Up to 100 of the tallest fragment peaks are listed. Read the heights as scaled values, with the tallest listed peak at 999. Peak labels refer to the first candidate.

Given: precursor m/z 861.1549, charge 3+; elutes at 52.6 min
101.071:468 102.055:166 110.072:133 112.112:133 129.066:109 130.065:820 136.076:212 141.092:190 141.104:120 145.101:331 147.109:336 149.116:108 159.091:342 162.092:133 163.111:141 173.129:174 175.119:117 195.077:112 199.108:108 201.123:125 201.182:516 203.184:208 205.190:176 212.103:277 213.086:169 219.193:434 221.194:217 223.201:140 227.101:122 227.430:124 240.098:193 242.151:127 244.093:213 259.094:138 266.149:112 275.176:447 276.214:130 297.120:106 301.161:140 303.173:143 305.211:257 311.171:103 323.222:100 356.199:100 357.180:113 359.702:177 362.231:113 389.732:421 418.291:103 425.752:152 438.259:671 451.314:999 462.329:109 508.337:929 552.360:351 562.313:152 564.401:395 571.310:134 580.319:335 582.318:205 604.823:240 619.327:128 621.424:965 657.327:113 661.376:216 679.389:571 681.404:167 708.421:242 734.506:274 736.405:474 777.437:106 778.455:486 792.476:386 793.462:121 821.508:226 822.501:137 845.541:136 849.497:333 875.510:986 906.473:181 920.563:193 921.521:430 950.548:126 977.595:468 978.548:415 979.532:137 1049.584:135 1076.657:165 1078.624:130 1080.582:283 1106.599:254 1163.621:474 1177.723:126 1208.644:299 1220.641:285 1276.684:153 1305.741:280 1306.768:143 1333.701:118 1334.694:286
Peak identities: nothing assigned
Peptide: unidentified
Measured neutral mass: 2580.443 Da

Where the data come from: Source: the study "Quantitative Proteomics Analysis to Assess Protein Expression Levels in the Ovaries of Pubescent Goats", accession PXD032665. Sampled organism(s): Capra hircus. Ovarian proteins extracted, trypsin digested, iTRAQ labelled and pooled; Easy-nLC 1200 C18 nano-LC (60 min gradient) coupled to Orbitrap Exploris 480, nano-ESI positive, data-dependent acquisition with HCD. Conditions of this sample: strain: Anhui white goat; material: ovary; itraq mix: prepubertal and pubertal ovaries. The protease used was trypsin.